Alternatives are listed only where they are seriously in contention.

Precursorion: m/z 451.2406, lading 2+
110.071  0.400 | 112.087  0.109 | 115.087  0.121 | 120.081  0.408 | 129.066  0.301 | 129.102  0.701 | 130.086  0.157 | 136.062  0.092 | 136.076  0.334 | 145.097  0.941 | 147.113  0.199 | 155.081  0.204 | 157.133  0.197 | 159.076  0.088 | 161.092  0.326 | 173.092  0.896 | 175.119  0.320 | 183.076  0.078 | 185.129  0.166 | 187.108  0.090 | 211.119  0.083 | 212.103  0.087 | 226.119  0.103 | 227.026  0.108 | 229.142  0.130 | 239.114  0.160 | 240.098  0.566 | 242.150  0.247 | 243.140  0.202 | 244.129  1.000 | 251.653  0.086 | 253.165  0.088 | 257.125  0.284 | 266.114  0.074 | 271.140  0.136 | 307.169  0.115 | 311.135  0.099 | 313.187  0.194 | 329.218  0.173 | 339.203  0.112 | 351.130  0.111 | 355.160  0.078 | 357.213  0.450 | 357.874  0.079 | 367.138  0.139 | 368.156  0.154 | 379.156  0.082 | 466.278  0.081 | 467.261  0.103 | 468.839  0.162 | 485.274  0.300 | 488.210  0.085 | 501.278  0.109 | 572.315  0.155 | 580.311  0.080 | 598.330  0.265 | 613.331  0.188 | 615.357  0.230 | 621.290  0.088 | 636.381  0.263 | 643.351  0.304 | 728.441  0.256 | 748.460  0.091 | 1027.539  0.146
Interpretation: TAALQQQAA - 99%
Theoretical neutral mass: 900.4665 Da; Precursor mass error: +0.2 ppm; Intensity explained: 36%; Neutral mass: 900.467 Da; Stretches of unproven order: T1-A2
Ions assigned: 145.097 = a2 | 155.081 = b2-H2O | 161.092 = y2 | 173.092 = b2 | 226.119 = b3-H2O | 244.129 = b3 | 271.140 = y3-H2O | 313.187 = int(ALQ) | 329.218 = a4 | 339.203 = b4-H2O | 357.213 = b4 | 467.261 = b5-H2O | 485.274 = b5 | 613.331 = b6

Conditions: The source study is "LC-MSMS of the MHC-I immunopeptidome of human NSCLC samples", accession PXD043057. The specimen is from Homo sapiens. Conditions of this sample: material: lung tumor tissue; clinical group: non-small cell lung carcinoma; extract: MHC class I immunoprecipitation (W6/32), eluted peptides. Keep in mind that nobody digested this sample with a protease before measuring it. MS instrument: orbitrap.